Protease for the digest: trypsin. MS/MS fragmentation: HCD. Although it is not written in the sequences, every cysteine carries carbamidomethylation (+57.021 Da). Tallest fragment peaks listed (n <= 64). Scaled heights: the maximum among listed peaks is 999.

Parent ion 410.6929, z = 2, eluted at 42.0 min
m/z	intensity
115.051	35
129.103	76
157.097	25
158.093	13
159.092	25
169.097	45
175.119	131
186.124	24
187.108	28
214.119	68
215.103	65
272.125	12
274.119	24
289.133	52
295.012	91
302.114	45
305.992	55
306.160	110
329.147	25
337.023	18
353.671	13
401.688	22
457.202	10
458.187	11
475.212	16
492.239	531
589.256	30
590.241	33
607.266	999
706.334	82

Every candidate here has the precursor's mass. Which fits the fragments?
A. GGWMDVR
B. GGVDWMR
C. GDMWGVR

GGVDWMR, listed as B.

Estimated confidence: 99%
Fragment ions: b2+ at 115.051, internal GV-CO at 129.103, internal GV at 157.097, y1-NH3+ at 158.093, imm. W at 159.092, y1+ at 175.119, a3+ at 186.124, internal VD-CO at 187.108, b3+ at 214.119, internal VD at 215.103, internal GVD at 272.125, internal DW-CO at 274.119, y2-NH3+ at 289.133, internal DW at 302.114, y2+ at 306.160, b4+ at 329.147, y5++ at 353.671, parent-H2O++ at 401.688, y3-NH3+ at 475.212, y3+ at 492.239, y4-H2O+ at 589.256, y4-NH3+ at 590.241, y4+ at 607.266, y5+ at 706.334